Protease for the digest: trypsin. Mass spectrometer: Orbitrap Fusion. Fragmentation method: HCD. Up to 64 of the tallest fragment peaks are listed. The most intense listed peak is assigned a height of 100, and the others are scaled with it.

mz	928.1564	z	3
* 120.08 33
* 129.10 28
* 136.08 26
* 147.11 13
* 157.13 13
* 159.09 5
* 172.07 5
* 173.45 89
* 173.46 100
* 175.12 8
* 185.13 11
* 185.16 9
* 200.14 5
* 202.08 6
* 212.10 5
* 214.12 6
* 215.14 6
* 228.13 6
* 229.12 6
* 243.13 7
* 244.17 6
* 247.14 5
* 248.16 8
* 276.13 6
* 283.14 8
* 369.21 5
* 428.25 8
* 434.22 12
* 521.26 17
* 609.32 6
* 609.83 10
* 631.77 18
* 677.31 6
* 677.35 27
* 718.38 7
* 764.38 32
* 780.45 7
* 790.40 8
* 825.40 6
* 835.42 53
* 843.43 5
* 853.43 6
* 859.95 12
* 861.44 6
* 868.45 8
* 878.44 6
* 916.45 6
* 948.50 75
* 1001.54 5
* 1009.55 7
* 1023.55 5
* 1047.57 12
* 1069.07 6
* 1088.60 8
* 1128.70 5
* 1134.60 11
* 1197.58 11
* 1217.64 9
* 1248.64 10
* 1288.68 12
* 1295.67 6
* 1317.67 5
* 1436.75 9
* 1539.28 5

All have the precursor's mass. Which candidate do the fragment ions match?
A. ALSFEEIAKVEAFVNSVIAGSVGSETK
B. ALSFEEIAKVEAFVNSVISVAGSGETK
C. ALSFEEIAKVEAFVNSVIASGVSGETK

C, which is ALSFEEIAKVEAFVNSVIASGVSGETK.

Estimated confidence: 99%
Annotation:
948.50 y(10)+
835.42 y(9)+
120.08 F immonium
764.38 y(8)+
129.10 y(1)-H2O+
677.35 y(7)+
521.26 y(5)+
147.11 y(1)+
157.13 a(2)+
1047.57 y(11)+
1288.68 b(12)+
434.22 y(4)+
185.13 b(2)+
1134.60 y(12)+
1248.64 y(13)+
1217.64 b(11)+
868.45 b(16)++
428.25 int AKVE
1088.60 b(10)+
248.16 y(2)+
790.40 b(7)+
718.38 b(13)++
243.13 int EI
677.31 b(6)+
214.12 int VN
202.08 int NS
215.14 int EI-CO
609.32 b(11)++
229.12 int VE
244.17 a(3)+
861.44 b(8)+
247.14 int FV
200.14 int AK
843.43 b(8)-H2O+